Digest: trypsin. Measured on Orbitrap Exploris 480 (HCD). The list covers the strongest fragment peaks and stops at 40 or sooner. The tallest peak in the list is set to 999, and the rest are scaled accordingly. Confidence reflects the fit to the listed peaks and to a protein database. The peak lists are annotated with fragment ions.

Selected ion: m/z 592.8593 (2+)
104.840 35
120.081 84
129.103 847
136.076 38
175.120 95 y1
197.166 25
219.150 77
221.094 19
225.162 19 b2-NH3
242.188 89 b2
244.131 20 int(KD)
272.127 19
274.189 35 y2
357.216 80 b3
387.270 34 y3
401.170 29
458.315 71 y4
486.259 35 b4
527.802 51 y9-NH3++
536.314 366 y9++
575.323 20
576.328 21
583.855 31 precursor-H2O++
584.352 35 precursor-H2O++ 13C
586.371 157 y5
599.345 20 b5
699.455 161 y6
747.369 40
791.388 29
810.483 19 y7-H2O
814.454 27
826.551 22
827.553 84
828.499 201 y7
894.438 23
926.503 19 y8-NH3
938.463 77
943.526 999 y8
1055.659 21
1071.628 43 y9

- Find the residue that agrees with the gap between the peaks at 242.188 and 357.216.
  The difference is 115.028, which corresponds to aspartate (D), residue mass 115.027.

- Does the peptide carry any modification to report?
  The answer is no.

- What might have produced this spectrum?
  LKDELQALVR
Est. probability: 0.99
Not ruled out: -

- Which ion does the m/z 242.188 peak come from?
  At m/z 242.188: b2, corresponding to the first 2 residues (LK), charge 1+.